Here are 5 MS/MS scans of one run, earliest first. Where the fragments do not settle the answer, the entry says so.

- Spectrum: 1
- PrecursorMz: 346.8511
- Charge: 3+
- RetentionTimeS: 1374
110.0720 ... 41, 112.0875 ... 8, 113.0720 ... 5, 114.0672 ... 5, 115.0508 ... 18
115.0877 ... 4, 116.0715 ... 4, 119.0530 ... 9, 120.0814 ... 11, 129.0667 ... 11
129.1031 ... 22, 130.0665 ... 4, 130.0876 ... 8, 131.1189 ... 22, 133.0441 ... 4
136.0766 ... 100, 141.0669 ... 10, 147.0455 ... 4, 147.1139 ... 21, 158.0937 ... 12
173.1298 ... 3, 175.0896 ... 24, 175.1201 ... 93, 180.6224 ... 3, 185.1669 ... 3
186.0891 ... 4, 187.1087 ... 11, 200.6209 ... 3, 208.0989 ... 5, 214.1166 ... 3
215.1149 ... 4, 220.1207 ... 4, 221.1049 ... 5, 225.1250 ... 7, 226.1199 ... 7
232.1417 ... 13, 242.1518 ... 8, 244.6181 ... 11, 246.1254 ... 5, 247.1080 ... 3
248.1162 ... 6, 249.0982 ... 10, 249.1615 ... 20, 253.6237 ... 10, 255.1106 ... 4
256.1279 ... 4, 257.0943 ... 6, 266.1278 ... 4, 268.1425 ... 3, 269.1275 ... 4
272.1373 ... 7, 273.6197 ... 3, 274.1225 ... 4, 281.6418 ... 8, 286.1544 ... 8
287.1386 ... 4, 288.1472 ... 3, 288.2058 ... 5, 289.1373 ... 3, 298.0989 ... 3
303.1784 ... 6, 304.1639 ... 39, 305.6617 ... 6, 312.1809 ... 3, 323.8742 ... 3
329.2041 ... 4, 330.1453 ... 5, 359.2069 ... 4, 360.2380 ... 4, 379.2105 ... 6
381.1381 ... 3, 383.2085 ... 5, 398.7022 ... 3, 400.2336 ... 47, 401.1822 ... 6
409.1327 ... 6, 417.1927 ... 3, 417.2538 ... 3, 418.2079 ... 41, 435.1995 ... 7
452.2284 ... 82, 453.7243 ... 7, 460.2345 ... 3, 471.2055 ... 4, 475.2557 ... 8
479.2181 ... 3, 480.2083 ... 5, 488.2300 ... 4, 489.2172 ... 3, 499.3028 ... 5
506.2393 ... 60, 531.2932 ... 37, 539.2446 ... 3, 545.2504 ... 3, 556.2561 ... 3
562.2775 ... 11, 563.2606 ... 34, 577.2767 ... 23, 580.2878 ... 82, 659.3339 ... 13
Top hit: IQHC[+57.0215]VPQR via the M+1 peak, 99%
PTMs: carbamidomethylation on C4
Formula: C43H72N16O12S
Intensity explained: 22%
Protein: Diphosphomevalonate decarboxylase (MPPD_Bm, A5A7A2)
Residues: 219-226
Observed mass: 1037.531 Da (M+1 peak)
Order not shown by the fragments: I1-Q2
Annotated peaks: 175.1201 y1, 303.1784 y2, 400.2336 y3, 200.6209 y3 2+, 499.3028 y4, 659.3339 y5, 398.7022 y6 2+, 242.1518 b2, 379.2105 b3, 539.2446 b4, 158.0937 y1-NH3, 286.1544 y2-NH3, 383.2085 y3-NH3, 225.1250 b2-NH3, 110.0720 Imm-H, 112.0875 Imm-R-NH3, 133.0441 Imm-C(cam)

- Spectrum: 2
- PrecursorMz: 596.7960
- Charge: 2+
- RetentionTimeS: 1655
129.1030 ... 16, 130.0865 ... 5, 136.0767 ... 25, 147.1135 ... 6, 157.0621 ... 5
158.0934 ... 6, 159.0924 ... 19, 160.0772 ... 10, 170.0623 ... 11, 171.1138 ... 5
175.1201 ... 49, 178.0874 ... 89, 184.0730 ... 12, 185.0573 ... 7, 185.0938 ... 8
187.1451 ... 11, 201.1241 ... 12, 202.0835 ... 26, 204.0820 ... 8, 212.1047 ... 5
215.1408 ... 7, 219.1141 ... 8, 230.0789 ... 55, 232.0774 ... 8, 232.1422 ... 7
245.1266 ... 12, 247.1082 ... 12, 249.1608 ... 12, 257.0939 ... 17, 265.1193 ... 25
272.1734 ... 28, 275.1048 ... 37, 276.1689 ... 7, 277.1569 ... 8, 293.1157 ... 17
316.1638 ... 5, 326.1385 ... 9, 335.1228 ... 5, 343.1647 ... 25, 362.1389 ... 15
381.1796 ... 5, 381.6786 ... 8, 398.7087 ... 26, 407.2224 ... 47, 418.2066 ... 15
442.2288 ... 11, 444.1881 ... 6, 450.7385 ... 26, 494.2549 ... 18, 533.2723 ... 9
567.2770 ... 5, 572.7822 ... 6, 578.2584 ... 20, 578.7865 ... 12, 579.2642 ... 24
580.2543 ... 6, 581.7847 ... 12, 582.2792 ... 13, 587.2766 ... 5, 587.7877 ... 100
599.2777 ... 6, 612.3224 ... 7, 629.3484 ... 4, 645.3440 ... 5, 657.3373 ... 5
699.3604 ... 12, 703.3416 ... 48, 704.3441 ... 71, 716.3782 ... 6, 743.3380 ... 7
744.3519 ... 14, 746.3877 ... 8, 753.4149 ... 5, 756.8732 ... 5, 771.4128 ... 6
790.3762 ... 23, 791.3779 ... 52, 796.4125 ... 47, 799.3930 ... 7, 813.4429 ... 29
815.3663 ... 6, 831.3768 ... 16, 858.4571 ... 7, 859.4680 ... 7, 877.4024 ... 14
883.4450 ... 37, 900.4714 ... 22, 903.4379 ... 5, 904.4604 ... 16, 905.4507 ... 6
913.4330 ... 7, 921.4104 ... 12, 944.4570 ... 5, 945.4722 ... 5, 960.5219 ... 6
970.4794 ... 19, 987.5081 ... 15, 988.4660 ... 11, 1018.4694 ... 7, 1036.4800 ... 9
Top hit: [+42.0106]-YSSPSSNRPR, 90%
PTMs: acetylation on the N-terminus
Formula: C49H77N17O18
Intensity explained: 48%
Observed mass: 1191.577 Da
Order not shown by the fragments: S6-R8
Annotated peaks: 175.1201 y1, 272.1734 y2, 629.3484 y5, 716.3782 y6, 813.4429 y7, 407.2224 y7 2+, 900.4714 y8, 450.7385 y8 2+, 987.5081 y9, 494.2549 y9 2+, 293.1157 b2, 921.4104 b8, 1018.4694 b9, 158.0934 y1-NH3, 612.3224 y5-NH3, 699.3604 y6-NH3, 796.4125 y7-NH3, 398.7087 y7-NH3 2+, 883.4450 y8-NH3, 442.2288 y8-NH3 2+, 970.4794 y9-NH3, 275.1048 b2-H2O, 362.1389 b3-H2O, 178.0874 a1, 265.1193 a2, 587.7877 precursor-H2O 2+, 184.0730 int. SN-H2O, 185.0938 int. SP, 202.0835 int. SN, 136.0767 Imm-Y

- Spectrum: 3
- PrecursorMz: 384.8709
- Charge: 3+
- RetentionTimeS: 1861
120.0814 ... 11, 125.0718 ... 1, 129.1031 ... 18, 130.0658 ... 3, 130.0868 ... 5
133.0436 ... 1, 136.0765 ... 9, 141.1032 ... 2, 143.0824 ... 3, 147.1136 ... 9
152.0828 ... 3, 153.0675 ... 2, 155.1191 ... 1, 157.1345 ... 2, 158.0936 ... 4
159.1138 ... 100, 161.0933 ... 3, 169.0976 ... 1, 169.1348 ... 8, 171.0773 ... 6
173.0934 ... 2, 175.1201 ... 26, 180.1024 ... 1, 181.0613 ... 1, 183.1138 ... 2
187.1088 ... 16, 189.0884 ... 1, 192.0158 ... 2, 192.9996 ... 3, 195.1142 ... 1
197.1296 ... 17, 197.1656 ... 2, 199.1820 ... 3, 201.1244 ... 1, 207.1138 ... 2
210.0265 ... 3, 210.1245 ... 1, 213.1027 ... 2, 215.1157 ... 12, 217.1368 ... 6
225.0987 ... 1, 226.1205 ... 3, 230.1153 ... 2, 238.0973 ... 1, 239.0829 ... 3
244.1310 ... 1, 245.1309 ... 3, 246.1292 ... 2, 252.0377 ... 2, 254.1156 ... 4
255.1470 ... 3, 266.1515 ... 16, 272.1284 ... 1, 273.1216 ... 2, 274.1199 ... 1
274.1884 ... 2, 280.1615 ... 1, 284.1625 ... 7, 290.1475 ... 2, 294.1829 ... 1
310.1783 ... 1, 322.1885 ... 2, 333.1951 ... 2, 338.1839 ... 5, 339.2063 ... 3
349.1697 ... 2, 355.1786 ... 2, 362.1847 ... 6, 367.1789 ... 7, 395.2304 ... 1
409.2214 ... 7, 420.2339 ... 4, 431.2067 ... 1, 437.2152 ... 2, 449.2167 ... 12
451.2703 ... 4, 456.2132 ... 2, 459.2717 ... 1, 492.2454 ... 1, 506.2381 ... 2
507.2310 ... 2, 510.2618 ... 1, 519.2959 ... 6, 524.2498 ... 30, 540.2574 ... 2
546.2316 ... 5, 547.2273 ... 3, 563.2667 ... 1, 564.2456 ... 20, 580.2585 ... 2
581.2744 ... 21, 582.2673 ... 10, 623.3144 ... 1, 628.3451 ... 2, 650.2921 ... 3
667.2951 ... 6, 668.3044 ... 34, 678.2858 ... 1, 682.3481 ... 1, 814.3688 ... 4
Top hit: KIPFSHH[+15.9949]DR, 20%; else KIPFSH[+15.9949]HDR, 20%; else something else, 60%
Too few site-determining ions to place the modification firmly.
Observed mass: 1151.591 Da
Annotated peaks for the leading candidate: 175.1201 y1, 290.1475 y2, 580.2585 y4, 667.2951 y5, 814.3688 y6, 272.1284 y6 3+, 456.2132 y7 2+, 158.0936 y1-NH3, 273.1216 y2-NH3, 213.1027 y3-H2O 2+, 120.0814 Imm-F

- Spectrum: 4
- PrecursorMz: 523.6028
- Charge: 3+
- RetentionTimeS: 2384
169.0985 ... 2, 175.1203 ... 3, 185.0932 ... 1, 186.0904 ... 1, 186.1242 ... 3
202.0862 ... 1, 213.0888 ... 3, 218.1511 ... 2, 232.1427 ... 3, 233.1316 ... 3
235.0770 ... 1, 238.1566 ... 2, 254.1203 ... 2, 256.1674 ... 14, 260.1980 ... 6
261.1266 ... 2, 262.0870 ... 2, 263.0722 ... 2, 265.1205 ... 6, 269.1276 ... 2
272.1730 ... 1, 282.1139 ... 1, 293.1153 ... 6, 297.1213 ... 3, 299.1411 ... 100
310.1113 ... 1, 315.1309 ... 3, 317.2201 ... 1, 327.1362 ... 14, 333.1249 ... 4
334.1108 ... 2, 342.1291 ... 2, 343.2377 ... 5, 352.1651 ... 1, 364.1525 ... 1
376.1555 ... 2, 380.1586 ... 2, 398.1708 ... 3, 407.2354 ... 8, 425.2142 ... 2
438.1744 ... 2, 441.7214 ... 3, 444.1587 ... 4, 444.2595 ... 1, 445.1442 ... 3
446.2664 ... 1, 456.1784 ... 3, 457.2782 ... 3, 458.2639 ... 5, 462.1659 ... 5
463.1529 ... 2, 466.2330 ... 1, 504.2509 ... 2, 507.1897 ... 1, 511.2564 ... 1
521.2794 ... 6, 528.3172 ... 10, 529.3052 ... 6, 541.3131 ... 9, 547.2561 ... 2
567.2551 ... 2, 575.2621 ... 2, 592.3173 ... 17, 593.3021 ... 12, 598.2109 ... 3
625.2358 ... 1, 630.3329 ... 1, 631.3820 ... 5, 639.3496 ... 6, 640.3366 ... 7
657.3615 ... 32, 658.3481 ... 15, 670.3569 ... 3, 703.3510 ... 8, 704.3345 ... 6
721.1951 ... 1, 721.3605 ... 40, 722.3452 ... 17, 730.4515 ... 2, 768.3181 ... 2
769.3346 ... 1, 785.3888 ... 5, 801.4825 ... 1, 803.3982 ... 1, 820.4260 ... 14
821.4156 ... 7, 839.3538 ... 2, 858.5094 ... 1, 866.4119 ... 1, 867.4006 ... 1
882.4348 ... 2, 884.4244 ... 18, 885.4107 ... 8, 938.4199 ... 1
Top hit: NDHAC[+57.0215]LGAVK[+57.0215]EVAK, 40%; else something else, 60%
Observed mass: 1567.787 Da
Annotated peaks: 218.1511 y2, 317.2201 y3, 446.2664 y4, 631.3820 y5, 730.4515 y6, 801.4825 y7, 858.5094 y8, 670.3569 y12 2+, 438.1744 b4, 598.2109 b5, 768.3181 b7, 839.3538 b8, 938.4199 b9, 202.0862 a2

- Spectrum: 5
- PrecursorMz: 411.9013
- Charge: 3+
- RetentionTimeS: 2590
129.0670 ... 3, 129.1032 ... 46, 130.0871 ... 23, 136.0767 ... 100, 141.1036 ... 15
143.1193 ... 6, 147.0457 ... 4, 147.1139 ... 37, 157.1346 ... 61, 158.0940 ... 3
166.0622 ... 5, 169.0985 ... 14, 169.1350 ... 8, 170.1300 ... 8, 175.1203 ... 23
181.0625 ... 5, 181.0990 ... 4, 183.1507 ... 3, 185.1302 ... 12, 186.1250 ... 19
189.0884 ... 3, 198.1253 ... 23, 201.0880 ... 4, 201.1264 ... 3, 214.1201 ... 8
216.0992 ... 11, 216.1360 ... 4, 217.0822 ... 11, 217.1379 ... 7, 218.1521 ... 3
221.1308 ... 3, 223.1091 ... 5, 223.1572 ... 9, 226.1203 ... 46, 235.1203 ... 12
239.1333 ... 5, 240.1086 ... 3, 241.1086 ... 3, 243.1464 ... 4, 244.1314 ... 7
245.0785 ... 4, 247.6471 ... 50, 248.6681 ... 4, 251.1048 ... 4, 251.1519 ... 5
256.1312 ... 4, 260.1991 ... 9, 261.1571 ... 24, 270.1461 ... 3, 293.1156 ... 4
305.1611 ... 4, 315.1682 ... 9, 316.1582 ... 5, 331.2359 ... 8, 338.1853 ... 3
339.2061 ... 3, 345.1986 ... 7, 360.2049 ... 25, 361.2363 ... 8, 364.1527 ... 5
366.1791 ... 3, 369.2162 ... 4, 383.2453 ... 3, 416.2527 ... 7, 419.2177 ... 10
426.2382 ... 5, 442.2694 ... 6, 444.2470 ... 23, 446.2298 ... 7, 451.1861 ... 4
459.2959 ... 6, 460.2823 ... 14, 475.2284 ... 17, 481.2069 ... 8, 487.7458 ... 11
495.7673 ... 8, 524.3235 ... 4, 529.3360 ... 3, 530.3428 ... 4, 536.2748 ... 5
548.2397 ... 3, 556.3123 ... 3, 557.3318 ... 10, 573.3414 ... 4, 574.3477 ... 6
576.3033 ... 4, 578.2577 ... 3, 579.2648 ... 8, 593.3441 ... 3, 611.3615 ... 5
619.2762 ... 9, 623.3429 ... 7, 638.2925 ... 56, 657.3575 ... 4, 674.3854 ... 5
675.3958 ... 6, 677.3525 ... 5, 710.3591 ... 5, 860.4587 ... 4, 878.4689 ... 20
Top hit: LGK[+57.0215]PASYEAIK, 55%; else [+57.0215]-LGKPASYEAIK, 15%; else something else, 30%
Too few site-determining ions to place the modification firmly.
Observed mass: 1232.682 Da
Annotated peaks for the leading candidate: 147.1139 y1, 260.1991 y2, 331.2359 y3, 460.2823 y4, 623.3429 y5, 878.4689 y8, 524.3235 b5, 611.3615 b6, 129.1032 y1-H2O, 130.0871 y1-NH3, 442.2694 y4-H2O, 860.4587 y8-H2O, 339.2061 b3-NH3, 593.3441 b6-H2O, 143.1193 a2, 256.1312 int. PAS, 364.1527 int. YEA, 451.1861 int. ASYE, 548.2397 int. PASYE, 619.2762 int. PASYEA, 136.0767 Imm-Y

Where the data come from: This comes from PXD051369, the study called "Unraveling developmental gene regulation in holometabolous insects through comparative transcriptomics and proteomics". The sample was prepared from Bombyx mori. Experimental condition: material: whole animal; time: egg, freshly laid (white); stage: egg. Proteolysis: trypsin. Instrument: Orbitrap Exploris 480, HCD.